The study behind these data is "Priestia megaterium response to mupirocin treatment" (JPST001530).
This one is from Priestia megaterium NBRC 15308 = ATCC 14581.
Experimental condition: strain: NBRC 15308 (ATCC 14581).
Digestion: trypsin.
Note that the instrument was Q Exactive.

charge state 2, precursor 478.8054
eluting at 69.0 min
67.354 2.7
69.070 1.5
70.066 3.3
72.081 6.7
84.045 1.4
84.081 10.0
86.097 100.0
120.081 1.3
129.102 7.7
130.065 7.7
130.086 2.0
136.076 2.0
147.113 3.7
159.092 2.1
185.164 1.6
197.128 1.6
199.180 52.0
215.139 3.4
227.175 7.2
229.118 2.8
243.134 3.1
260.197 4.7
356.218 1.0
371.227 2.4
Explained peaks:
- y(1) +K, 147.113
- y(2) +L, 260.197
- b(2) +LI, 227.175
- b(3) +E, 356.218
- y(1)-H2O, 129.102
- y(1)-NH3, 130.086
- y(3)-H2O, 371.227
- a(2), 199.180
- internal IE-CO, 215.139
- internal VE, 229.118
- internal IE, 243.134
- immonium V, 72.081
- immonium E-H2O, 84.045
- immonium K-NH3, 84.081
- immonium L/I, 86.097
Best candidate: LIEIVELK, very likely, 95%
Mods: none
Elemental formula: C45H81N9O13
Theoretical neutral mass: 955.5954 Da
Protein match: CTP synthase (pyrG, A0A0B6AQC6)
Neutral mass: 955.596 Da
Residues whose order the peaks leave open: I4-E6